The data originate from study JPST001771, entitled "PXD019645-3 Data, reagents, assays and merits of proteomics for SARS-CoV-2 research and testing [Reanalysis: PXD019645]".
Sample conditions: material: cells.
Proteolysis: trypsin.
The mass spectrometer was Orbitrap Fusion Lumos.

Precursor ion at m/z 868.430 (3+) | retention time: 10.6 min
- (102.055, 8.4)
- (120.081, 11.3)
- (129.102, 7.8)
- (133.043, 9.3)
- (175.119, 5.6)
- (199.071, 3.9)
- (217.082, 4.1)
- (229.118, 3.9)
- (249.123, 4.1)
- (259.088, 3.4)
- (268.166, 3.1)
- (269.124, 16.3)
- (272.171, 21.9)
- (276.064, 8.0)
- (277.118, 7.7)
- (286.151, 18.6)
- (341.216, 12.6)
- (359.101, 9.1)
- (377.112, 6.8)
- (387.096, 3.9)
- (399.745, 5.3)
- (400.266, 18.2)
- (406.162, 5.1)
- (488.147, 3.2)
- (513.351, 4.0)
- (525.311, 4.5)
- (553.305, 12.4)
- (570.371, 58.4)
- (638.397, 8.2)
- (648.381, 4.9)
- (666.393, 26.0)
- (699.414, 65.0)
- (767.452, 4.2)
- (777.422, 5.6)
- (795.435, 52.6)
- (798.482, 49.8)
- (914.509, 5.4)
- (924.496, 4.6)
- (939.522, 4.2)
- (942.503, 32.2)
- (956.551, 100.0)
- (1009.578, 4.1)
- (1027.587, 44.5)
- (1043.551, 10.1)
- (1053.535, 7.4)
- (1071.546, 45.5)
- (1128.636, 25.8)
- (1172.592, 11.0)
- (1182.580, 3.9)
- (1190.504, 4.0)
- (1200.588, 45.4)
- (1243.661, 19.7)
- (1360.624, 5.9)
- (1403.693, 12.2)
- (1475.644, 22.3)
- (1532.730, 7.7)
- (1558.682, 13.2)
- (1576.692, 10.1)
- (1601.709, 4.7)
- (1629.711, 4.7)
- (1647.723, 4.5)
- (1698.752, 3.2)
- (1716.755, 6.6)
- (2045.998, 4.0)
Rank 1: ERPGLIEFEEC[Carbamidomethyl]DTASAVEGIKPR (0.99)
Modified residues: carbamidomethylation on C11 | Formula: C111H179N31O39S | Calculated mass: 2602.2697 Da | Share of listed intensity explained: 95% | Neutral mass: 2602.268 Da
Fragment ions:
- a(1), 102.055
- immonium F, 120.081
- immonium C(cam), 133.043
- y(1), 175.119
- int. DT-H2O, 199.071
- int. DT, 217.082
- int. VE, 229.118
- int. EF-CO, 249.123
- int. PGL, 268.166
- b(2)-NH3, 269.124
- y(2), 272.171
- int. C[Carbamidomethyl]D, 276.064
- int. EF, 277.118
- b(2), 286.151
- int. C[Carbamidomethyl]DT-H2O, 359.101
- int. C[Carbamidomethyl]DT, 377.112
- y(7)^2, 399.745
- y(3), 400.266
- int. EFE, 406.162
- y(4), 513.351
- a(5), 525.311
- b(5), 553.305
- y(5), 570.371
- a(6), 638.397
- b(6)-H2O, 648.381
- b(6), 666.393
- y(6), 699.414
- b(7)-H2O, 777.422
- b(7), 795.435
- y(7), 798.482
- a(8), 914.509
- b(8)-H2O, 924.496
- y(9)-NH3, 939.522
- b(8), 942.503
- y(9), 956.551
- y(10)-H2O, 1009.578
- y(10), 1027.587
- a(9), 1043.551
- b(9)-H2O, 1053.535
- b(9), 1071.546
- y(11), 1128.636
- a(10), 1172.592
- b(10)-H2O, 1182.580
- b(10), 1200.588
- y(12), 1243.661
- b(11), 1360.624
- y(13), 1403.693
- b(12), 1475.644
- y(14), 1532.730
- b(13)-H2O, 1558.682
- b(13), 1576.692
- b(14)-H2O, 1629.711
- b(14), 1647.723
- b(15)-H2O, 1716.755